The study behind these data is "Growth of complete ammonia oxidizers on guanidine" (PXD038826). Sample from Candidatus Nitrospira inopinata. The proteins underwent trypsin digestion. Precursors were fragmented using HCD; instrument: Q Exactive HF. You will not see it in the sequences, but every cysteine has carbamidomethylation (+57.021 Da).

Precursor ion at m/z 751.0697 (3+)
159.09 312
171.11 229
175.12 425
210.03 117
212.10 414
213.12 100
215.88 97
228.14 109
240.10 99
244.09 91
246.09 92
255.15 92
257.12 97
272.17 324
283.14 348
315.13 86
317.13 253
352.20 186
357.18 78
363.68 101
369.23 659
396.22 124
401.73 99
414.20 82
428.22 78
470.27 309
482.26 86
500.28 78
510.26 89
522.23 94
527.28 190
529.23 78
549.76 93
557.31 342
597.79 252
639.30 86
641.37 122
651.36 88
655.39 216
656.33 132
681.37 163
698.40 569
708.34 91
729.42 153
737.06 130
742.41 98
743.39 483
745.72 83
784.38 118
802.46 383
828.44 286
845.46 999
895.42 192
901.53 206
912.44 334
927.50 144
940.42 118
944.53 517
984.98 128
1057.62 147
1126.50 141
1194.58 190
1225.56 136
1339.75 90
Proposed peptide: VAENLEQQPNALVFGK(carb)TPPR 0.90
PTMs: carbamylation on K16 | Formula: C99H159N29O31 | Precursor error: +5.1 ppm | Share of listed intensity explained: 63% | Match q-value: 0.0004 | Protein: Putative ABC-type transport system, periplasmic binding component (NITINOP_0652, A0A0S4KTH7)
Fragment annotation:
y1	175.12
y2	272.17
y3	369.23
y4	470.27
y5	641.37
y6	698.40
y7	845.46
y8	944.53
y9	1057.62
y12	1339.75
b2	171.11
b4	414.20
b5	527.28
b6	656.33
b7	784.38
b8	912.44
b11	1194.58
y2-NH3	255.15
y3-NH3	352.20
y6-NH3	681.37
y7-NH3	828.44
y8-NH3	927.50
b5-NH3	510.26
b6-NH3	639.30
b8-NH3	895.42
internal-PN	212.10
internal-NL	228.14
internal-EN	244.09
internal-QQ	257.12
internal-PNA	283.14
internal-AEN	315.13
internal-ENL	357.18
internal-PNAL	396.22
internal-AENL	428.22